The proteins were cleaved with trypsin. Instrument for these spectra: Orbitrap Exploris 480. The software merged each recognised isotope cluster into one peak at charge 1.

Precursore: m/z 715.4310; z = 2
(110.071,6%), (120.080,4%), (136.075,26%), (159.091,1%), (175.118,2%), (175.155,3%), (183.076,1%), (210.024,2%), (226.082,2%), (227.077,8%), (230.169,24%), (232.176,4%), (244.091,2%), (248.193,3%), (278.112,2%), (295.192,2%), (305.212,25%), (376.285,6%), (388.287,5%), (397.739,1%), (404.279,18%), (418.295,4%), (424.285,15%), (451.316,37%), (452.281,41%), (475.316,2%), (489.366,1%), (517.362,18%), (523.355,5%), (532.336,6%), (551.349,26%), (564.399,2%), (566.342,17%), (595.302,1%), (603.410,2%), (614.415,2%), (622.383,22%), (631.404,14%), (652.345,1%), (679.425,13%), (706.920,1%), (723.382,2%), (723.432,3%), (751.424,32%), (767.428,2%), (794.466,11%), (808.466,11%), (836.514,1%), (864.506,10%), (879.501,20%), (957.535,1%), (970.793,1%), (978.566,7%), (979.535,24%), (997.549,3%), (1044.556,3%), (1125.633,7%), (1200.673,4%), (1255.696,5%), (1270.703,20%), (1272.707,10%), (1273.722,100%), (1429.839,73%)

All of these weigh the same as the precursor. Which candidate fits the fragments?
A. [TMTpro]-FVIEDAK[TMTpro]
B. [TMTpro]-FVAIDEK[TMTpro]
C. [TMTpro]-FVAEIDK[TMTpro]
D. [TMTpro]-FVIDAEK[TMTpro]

Answer C: [TMTpro]-FVAEIDK[TMTpro]. Ion matches (b and y): 6 for A, 8 for B, 12 for C and 6 for D.

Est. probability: 0.98
Ions assigned: 120.080 [Imm-F], 305.212 [cleaved tag], 424.285 [a1], 451.316 [y1], 452.281 [b1], 523.355 [a2], 551.349 [b2], 566.342 [y2], 622.383 [b3], 679.425 [y3], 723.432 [a4], 751.424 [b4], 808.466 [y4], 836.514 [a5], 864.506 [b5], 879.501 [y5], 978.566 [y6], 979.535 [b6], 1429.839 [precursor]